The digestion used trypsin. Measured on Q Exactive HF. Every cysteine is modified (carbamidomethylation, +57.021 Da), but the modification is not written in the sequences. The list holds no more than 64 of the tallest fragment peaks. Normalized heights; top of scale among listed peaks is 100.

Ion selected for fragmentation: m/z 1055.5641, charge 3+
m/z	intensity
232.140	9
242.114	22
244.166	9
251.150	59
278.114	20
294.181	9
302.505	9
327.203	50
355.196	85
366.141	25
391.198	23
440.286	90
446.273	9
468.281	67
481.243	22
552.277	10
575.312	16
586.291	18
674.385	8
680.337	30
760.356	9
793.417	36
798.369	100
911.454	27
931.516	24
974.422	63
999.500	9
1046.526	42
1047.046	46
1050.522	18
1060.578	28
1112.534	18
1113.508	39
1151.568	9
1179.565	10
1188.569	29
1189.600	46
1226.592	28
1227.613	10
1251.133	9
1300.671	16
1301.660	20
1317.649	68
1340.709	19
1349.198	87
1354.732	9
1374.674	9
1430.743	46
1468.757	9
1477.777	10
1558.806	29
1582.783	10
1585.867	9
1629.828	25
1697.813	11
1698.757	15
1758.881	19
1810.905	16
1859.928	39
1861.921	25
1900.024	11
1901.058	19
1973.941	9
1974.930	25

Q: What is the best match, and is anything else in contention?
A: LPSGLPVSLLTLYLDNNKISN(deam)IPDEYFK
How sure: 0.95

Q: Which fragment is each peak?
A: int(PSG) at 242.114 | y2 at 294.181 | a4 at 327.203 | b4 at 355.196 | a5 at 440.286 | b5 at 468.281 | y4 at 586.291 | y6 at 798.369 | y7 at 911.454 | y9 at 1113.508 | y10 at 1226.592 | y21 2+ at 1251.133 | y22 2+ at 1300.671 | y23-NH3 2+ at 1340.709 | y23 2+ at 1349.198 | b25 2+ at 1354.732 | y12 at 1468.757 | y26 2+ at 1477.777 | y13 at 1582.783 | y14 at 1697.813 | y15 at 1810.905 | y16 at 1973.941

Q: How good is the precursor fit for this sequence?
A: With a calculated m/z of 1055.5637, the error comes to +0.4 ppm.